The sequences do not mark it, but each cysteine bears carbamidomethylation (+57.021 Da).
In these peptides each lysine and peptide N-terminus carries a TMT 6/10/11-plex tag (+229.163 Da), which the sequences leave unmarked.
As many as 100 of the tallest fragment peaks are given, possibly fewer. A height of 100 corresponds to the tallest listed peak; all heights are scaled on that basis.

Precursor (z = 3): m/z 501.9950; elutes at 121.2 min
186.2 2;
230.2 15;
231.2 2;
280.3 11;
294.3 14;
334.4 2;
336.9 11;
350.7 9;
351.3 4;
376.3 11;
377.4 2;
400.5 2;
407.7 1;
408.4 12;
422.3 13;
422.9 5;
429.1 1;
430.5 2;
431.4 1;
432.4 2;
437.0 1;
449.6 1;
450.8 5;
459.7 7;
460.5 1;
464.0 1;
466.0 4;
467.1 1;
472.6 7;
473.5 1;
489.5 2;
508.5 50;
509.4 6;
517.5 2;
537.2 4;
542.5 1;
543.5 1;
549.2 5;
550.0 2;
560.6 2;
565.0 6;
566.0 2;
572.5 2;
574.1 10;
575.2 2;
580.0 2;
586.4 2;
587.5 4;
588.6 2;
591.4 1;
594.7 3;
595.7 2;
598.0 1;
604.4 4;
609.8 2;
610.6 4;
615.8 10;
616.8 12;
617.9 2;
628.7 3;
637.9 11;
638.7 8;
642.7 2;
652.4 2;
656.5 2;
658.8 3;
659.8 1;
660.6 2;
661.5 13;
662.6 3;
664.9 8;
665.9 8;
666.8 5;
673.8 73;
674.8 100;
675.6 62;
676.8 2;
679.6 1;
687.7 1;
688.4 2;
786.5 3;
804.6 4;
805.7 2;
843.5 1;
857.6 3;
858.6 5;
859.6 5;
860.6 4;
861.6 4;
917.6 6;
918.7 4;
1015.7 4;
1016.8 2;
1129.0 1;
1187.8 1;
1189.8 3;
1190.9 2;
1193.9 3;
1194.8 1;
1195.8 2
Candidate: KLE[Methyl]GDLK
Reliability: 0.65
Could also be: KLE[Methyl]GDIK 0.20
These differ only by I and L, which have the same mass.
Neutral mass: 1502.963 Da
Labelled peaks (first sequence):
294.3 b1++
350.7 b2++
376.3 y1
377.4 y1 13C
422.3 b3++
508.5 b5++
565.0 b6++
587.5 b1
588.6 b1 13C
604.4 y3
661.5 y4
662.6 y4 13C
804.6 y5
805.7 y5 13C
917.6 y6
918.7 y6 13C
1015.7 b5
1016.8 b5 13C

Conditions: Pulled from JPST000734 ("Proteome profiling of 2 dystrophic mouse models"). The sample was sourced from Mus musculus. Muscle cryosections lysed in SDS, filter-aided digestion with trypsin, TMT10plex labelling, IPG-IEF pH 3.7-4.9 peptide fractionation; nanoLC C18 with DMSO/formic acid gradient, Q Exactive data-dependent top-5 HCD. Experimental condition: strain: C57BL/6 background; material: tibialis anterior muscle; health: mixed: healthy and Duchenne muscular dystrophy models; time: 16 weeks of age; multiplexed genotypes: wild type, mdx, mdx52 (3 mice each). enzyme=trypsin. Instrument used: Q Exactive. Fragmentation used: CID. Low-resolution MS/MS; allow 0.5 m/z on fragment masses.